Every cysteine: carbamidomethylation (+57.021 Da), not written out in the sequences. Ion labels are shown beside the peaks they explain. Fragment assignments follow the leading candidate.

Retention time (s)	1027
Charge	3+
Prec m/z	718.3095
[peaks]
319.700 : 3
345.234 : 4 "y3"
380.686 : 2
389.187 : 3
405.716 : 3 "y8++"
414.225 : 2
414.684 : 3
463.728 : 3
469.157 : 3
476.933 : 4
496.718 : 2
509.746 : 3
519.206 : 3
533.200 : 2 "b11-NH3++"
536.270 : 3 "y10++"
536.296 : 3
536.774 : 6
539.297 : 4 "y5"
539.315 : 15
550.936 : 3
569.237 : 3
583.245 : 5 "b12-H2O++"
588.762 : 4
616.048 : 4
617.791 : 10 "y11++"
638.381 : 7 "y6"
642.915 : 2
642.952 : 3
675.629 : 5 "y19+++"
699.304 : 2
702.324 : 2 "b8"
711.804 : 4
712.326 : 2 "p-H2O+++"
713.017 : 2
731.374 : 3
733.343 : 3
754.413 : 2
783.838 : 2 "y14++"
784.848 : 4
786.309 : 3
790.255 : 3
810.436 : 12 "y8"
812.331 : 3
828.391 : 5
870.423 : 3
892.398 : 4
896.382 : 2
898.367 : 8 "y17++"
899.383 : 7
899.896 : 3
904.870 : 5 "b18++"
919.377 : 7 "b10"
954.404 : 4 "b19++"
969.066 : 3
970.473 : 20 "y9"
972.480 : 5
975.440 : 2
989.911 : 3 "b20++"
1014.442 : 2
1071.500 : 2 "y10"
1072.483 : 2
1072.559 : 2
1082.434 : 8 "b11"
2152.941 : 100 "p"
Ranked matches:
- GATKGGN[Deamidated]DGCYTCGDVGHVAR | 0.95
Mods: deamidation on N7
Chemical formula: C85H133N29O33S2
Error: +0.2 ppm
Share of listed intensity explained: 61%
Cleavages seen: 13 of 20
Taxon: Arabidopsis thaliana
Neutral mass: 2151.907 Da

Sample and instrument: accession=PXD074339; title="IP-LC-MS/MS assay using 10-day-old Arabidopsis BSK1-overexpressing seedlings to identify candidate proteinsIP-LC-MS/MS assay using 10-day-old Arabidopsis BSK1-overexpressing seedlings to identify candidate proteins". Source species: Arabidopsis thaliana. Conditions of this sample: material: seedlings; time: 10 days; extract: anti-GFP immunoprecipitation. Proteolytic enzyme: trypsin. Tandem mass spectra were obtained on timsTOF Pro by means of CID fragmentation.